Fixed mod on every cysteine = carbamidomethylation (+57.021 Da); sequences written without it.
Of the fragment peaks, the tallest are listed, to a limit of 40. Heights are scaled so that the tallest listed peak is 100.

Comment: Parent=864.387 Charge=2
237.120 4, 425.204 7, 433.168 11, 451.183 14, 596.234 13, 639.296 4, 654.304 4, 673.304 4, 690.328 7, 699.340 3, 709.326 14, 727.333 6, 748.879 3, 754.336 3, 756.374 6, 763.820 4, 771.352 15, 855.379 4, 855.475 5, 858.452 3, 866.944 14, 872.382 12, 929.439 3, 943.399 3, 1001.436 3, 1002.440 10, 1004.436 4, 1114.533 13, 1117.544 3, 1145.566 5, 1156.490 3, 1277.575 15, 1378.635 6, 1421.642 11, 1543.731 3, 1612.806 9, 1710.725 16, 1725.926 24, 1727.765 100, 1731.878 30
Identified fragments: y3 425.204 | b4-H2O 433.168 | b4 451.183 | b5-H2O 596.234 | y9^2 639.296 | a6 699.340 | y5 709.326 | b6 727.333 | y11^2 771.352 | precursor-H2O^2 855.379 | y6 872.382 | y7 1001.436 | y8 1114.533 | b9 1156.490 | y9 1277.575 | y10 1378.635 | precursor 1727.765
Possible identities:
1. DAYTYLEYHFYDK: near certain
Molecular formula: C83H106N16O25
Theoretical neutral mass: 1726.7515 Da
Bond coverage: 9 of 12
Stretches of unproven order: D1-A2, Y11-K13

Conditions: Derived from Flavobacterium johnsoniae. Peptides were produced with trypsin as the protease. Note that the instrument was timsTOF Pro.